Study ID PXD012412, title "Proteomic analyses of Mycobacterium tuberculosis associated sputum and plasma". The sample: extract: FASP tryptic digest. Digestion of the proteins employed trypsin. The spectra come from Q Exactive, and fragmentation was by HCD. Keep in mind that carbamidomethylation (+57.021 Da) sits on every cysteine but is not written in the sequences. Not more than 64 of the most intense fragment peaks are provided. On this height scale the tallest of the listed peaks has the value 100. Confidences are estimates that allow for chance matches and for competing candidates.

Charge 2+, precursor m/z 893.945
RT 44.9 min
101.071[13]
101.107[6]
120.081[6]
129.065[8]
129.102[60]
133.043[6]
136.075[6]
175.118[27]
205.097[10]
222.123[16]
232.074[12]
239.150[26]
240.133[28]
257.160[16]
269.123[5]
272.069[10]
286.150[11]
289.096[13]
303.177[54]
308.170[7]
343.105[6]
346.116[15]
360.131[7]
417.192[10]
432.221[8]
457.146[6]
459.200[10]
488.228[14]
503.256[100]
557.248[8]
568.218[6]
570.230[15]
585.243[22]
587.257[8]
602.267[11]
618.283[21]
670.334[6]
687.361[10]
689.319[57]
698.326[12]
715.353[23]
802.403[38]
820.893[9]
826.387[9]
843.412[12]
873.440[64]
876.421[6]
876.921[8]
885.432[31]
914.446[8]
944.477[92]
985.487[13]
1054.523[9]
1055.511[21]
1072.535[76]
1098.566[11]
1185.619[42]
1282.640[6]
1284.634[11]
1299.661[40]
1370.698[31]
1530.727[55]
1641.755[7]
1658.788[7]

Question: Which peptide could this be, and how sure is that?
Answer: {"KQCANLQAAIADAEQR": 0.99}

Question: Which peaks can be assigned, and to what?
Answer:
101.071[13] [Imm-Q]
101.107[6] [a1]
120.081[6] [unassigned]
129.065[8] [unassigned]
129.102[60] [unassigned]
133.043[6] [Imm-C(cam)]
136.075[6] [unassigned]
175.118[27] [y1]
205.097[10] [unassigned]
222.123[16] [unassigned]
232.074[12] [int CA]
239.150[26] [b2-H2O]
240.133[28] [b2-NH3]
257.160[16] [b2]
269.123[5] [unassigned]
272.069[10] [unassigned]
286.150[11] [y2-NH3]
289.096[13] [int QC]
303.177[54] [y2]
308.170[7] [unassigned]
343.105[6] [unassigned]
346.116[15] [int CAN]
360.131[7] [int QCA]
417.192[10] [b3]
432.221[8] [y3]
457.146[6] [unassigned]
459.200[10] [int CANL]
488.228[14] [b4]
503.256[100] [y4]
557.248[8] [unassigned]
568.218[6] [unassigned]
570.230[15] [unassigned]
585.243[22] [b5-NH3]
587.257[8] [unassigned]
602.267[11] [b5]
618.283[21] [y5]
670.334[6] [unassigned]
687.361[10] [a6]
689.319[57] [y6]
698.326[12] [b6-NH3]
715.353[23] [b6]
802.403[38] [y7]
820.893[9] [y15-H2O²⁺]
826.387[9] [b7-NH3]
843.412[12] [b7]
873.440[64] [y8]
876.421[6] [unassigned]
876.921[8] [unassigned]
885.432[31] [precursor-NH3²⁺]
914.446[8] [b8]
944.477[92] [y9]
985.487[13] [b9]
1054.523[9] [y10-H2O]
1055.511[21] [y10-NH3]
1072.535[76] [y10]
1098.566[11] [b10]
1185.619[42] [y11]
1282.640[6] [y12-NH3]
1284.634[11] [b12]
1299.661[40] [y12]
1370.698[31] [y13]
1530.727[55] [y14]
1641.755[7] [y15-NH3]
1658.788[7] [y15]

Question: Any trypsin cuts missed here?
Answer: Yes, 1: after K1.

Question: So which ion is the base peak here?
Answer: The peak at m/z 503.256 is y4: the last 4 residues (AEQR), charge 1+.

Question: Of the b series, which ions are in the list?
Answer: b2, b3, b4, b5, b6, b7, b8, b9, b10 and b12.